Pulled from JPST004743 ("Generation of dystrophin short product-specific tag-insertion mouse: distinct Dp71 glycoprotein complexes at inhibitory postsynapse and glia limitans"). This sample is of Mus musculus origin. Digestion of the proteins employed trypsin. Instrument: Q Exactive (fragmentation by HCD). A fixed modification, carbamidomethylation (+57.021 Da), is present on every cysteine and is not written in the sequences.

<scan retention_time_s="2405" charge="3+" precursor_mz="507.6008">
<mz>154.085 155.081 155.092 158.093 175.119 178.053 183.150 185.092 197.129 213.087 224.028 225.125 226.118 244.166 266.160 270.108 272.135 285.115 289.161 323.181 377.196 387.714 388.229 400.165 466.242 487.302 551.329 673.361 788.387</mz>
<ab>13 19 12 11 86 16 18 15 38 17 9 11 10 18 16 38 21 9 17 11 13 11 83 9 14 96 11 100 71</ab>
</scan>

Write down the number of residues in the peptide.
14 residues long.

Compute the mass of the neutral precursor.
Result 1519.781 Da; calc: (m/z − 1.00728) × 3.

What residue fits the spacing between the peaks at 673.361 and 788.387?
The separation is 115.026, consistent with aspartate (D) at residue mass 115.027.

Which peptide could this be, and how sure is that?
HKEAIGPDGEVVNR
Certainty: almost certain, 99%
Other candidates: none

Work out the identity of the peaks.
y(1)+ 175.119, y(2)+ 289.161, y(3)+ 388.229, y(4)+ 487.302, y(6)+ 673.361, y(7)+ 788.387, b(2)+ 266.160, b(4)+ 466.242, y(1)-NH3+ 158.093, y(2)-NH3+ 272.135, b(3)-H2O+ 377.196, int GP 155.081, int PD-CO 185.092, int PD 213.087, int GPD 270.108

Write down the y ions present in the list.
y1, y2, y3, y4, y6 and y7.

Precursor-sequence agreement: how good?
Compared with the calculated m/z (507.5987), the error amounts to +4.1 ppm.

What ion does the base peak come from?
m/z 673.361 is y(6)+: the last 6 residues (GEVVNR), charge 1+.